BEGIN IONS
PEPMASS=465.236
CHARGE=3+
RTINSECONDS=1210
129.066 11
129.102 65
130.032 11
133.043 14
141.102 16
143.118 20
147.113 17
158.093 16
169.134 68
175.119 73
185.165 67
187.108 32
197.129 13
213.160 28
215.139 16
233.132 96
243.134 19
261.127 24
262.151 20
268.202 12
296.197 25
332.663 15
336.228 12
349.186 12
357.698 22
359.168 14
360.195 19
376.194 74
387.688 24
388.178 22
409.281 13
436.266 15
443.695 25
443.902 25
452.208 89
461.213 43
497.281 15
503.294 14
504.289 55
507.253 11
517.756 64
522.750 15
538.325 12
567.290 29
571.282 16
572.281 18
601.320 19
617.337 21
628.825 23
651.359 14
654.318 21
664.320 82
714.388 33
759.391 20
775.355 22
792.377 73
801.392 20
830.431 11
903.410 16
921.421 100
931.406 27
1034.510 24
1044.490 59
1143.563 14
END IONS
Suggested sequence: M[Oxidation]LVIEQC[Carbamidomethyl]KNSR [99%]
PTMs: oxidation on M1 and carbamidomethylation on C7; Theoretical neutral mass: 1392.6854 Da; Share of listed intensity explained: 63%; Bonds covered: 9 of 10; Taxon: Homo sapiens; Observed mass: 1392.686 Da; Order not fixed by the main ion series: M1-L2
Fragment annotation:
- imm C(cam), 133.043
- y1-NH3, 158.093
- y1, 175.119
- int(LV-CO), 185.165
- b2-CH4SO, 197.129
- int(LV), 213.160
- int(IE-CO), 215.139
- a2, 233.132
- int(IE), 243.134
- b2, 261.127
- y2, 262.151
- b3-CH4SO, 296.197
- y5^2, 332.663
- y3-NH3, 359.168
- b3, 360.195
- y3, 376.194
- y6-H2O^2, 387.688
- y6-NH3^2, 388.178
- b4-CH4SO, 409.281
- prec-CH4SO^3, 443.902
- y7-H2O^2, 452.208
- y7^2, 461.213
- y4, 504.289
- y8^2, 517.756
- b5-CH4SO, 538.325
- y9^2, 567.290
- y5, 664.320
- y6-NH3, 775.355
- y6, 792.377
- y7-H2O, 903.410
- y7, 921.421
- y8, 1034.510

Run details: Material from Homo sapiens was analysed. Experimental condition: clinical group: histologically normal; time: fetal; material: ovary; extract: basic reversed-phase peptide fractionation; method: basic reversed-phase fractionation, LTQ Orbitrap Elite; fraction: 11. Protease: trypsin. The method of fragmentation was HCD.